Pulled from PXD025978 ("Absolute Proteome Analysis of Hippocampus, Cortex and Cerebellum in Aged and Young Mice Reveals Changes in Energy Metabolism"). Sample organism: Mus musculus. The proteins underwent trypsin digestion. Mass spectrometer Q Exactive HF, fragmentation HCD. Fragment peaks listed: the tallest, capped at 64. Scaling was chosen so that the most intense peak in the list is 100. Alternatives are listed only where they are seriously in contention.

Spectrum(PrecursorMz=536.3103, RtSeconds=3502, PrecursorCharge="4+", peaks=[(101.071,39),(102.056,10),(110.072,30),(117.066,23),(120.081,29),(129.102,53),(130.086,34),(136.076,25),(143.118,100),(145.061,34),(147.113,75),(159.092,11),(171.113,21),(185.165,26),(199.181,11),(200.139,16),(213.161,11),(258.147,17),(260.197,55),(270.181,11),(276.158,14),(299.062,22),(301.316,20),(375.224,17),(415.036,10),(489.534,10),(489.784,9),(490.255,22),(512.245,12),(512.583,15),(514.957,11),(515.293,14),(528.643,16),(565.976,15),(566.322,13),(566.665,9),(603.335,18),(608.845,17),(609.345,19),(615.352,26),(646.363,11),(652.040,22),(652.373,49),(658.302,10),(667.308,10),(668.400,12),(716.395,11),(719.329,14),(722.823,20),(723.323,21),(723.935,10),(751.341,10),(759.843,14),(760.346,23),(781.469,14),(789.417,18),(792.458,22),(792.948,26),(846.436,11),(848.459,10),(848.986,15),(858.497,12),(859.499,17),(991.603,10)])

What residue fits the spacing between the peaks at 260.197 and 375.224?
The separation is 115.027, consistent with aspartate (D) at residue mass 115.027.

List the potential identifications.
GLQFLHTRTPPIIHRDLK
Match confidence: 99%

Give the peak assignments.
a2 143.118, y1 147.113, y2 260.197, y1-H2O 129.102, imm. Q 101.071, y1-NH3 130.086, imm. H 110.072, imm. F 120.081, y13(2+) 792.458, b2 171.113, y3 375.224, y13(3+) 528.643, y6 781.469, y8 991.603, y12(2+) 723.935

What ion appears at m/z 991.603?
The ion y8 accounts for m/z 991.603: the last 8 residues (PIIHRDLK), charge 1+.

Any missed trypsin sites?
2, on the C-terminal side of R8 and R15.